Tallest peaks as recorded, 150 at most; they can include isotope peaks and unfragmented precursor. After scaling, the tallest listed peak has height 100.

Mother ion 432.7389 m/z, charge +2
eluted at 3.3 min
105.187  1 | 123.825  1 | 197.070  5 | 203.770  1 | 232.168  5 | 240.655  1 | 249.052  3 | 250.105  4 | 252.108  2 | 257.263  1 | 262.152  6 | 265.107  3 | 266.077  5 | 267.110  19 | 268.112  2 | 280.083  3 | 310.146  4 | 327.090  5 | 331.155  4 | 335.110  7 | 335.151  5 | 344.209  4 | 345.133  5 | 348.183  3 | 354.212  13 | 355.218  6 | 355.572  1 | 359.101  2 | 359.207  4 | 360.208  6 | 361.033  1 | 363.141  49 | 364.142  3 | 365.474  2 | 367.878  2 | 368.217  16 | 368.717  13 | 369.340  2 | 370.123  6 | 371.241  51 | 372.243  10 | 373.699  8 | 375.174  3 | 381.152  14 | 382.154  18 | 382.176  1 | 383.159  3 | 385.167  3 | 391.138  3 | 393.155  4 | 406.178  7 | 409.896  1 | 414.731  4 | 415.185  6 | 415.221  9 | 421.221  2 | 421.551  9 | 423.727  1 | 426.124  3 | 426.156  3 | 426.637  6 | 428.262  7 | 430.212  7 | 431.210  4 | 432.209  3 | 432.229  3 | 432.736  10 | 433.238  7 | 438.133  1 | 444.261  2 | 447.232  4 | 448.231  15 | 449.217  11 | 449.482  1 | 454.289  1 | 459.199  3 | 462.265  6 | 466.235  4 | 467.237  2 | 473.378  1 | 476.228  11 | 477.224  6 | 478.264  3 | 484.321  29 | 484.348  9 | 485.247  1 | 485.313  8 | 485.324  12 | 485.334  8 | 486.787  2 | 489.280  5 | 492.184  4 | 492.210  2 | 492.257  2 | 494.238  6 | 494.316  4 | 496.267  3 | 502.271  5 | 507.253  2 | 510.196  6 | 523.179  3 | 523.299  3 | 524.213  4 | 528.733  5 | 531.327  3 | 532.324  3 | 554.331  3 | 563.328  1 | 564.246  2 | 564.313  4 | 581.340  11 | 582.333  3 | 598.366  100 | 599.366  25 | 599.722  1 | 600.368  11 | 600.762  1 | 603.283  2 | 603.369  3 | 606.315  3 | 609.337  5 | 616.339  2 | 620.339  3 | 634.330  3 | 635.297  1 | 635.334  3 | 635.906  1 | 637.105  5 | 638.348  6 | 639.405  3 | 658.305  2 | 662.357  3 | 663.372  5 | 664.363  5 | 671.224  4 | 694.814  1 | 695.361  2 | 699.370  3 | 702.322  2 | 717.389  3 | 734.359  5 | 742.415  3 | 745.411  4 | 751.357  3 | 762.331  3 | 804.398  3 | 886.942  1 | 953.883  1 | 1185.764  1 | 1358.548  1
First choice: EHNIPVR 90%
Mods: none | Formula: C37H61N13O11 | Monoisotopic mass: 863.4613 Da | Mass error: +2.2 ppm | Explained intensity: 46% | Bond coverage: 4 of 6 | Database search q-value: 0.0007 | Protein's organism: Acetivibrio thermocellus
Annotation: 252.108 (int. HN); 267.110 (b2); 268.112 (b2 M+1); 354.212 (y3-NH3); 355.218 (y3-NH3 M+1); 363.141 (b3-H2O); 364.142 (b3-H2O M+1); 368.217 (y6(2+)); 368.717 (y6(2+) M+1); 371.241 (y3); 372.243 (y3 M+1); 381.152 (b3); 432.736 (precursor(2+)); 433.238 (precursor(2+) M+1); 476.228 (b4-H2O); 484.321 (y4); 494.238 (b4); 581.340 (y5-NH3); 598.366 (y5); 599.366 (y5 M+1); 600.368 (y5 M+2)

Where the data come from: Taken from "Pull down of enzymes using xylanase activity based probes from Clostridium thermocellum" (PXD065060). The sample material stems from Acetivibrio thermocellus DSM 2360. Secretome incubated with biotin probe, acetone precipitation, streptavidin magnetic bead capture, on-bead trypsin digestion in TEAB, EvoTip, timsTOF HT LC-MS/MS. Recorded for this sample: strain: DSM 2360; material: secretome; medium: MTC medium with cellobiose. Digestion protease: trypsin. The instrument in this experiment was timsTOF HT.